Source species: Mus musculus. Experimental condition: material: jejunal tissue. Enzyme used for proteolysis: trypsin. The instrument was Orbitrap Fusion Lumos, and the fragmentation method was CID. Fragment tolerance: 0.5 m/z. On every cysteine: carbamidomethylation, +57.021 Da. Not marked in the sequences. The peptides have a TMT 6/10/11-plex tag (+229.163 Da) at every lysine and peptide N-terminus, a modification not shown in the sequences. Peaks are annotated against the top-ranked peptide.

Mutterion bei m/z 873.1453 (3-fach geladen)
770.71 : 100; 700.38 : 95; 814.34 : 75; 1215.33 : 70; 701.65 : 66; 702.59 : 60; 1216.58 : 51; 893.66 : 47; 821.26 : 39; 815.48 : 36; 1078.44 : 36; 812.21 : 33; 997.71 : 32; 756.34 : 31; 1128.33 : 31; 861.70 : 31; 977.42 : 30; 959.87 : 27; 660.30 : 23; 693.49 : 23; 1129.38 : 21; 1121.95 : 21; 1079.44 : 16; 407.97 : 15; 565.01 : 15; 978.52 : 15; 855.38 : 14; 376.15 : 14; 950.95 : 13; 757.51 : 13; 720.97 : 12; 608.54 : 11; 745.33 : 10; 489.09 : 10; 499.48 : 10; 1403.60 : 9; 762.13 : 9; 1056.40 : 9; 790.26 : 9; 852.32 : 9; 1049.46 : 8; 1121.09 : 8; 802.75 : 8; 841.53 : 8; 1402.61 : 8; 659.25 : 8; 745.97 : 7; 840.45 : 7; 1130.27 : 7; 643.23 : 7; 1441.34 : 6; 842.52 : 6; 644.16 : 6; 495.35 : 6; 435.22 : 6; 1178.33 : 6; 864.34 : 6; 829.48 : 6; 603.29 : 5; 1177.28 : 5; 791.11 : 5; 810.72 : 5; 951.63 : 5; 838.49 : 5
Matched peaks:
376.15,y1
489.09,y2
603.29,y3
700.38,y4
814.34,y5
407.97,y5^2
977.42,y6
1078.44,y7
1402.61,y10
701.65,y10^2
745.33,y11^2
810.72,y12^2
643.23,b4
756.34,b5
1128.33,b8
1215.33,b9
608.54,b9^2
720.97,b11^2
770.71,b12^2
821.26,b13^2
959.87,b15^2
852.32,b6-NH3
893.66,b14-H2O^2
757.51,b5 isotope
815.48,y5 isotope
978.52,y6 isotope
1079.44,y7 isotope
1129.38,b8 isotope
Candidate peptides:
* QNGNLLQMSPQVTYNPNLK, 0.99
Mods: only the fixed ones
Precursor error: +1.6 ppm
Share of listed intensity explained: 64%
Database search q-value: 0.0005
From protein: Sucrase-isomaltase, intestinal (Mgam, A0A571BF69)
Observed mass: 2616.414 Da